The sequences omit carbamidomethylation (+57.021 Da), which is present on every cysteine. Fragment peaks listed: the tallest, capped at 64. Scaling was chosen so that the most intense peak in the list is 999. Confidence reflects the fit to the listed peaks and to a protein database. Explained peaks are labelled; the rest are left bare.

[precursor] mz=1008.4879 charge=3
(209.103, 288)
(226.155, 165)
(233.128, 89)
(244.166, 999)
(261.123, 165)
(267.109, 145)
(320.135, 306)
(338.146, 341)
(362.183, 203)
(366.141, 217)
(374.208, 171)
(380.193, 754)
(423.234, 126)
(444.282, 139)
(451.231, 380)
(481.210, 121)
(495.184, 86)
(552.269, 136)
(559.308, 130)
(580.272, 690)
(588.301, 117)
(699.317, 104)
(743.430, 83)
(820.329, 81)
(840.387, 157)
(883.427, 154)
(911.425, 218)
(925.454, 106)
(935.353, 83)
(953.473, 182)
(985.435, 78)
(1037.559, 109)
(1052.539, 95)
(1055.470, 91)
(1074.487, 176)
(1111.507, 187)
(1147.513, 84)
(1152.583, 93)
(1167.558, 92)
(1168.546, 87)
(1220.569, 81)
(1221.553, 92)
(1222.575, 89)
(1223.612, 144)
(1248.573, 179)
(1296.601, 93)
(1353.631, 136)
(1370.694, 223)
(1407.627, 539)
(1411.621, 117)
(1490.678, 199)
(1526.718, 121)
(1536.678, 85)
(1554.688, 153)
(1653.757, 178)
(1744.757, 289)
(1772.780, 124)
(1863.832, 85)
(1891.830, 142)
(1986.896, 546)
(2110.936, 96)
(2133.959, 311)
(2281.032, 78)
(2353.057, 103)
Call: not identified

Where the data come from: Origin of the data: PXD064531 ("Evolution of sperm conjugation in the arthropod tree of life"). Sample details: organism: Cuerna striata; material: spermatostyles (pooled from several males); extract: SDS-PAGE gel slice, in-gel tryptic digest; fraction: gel slice 2. For digestion, trypsin was used. Acquisition instrument: Orbitrap Fusion Lumos.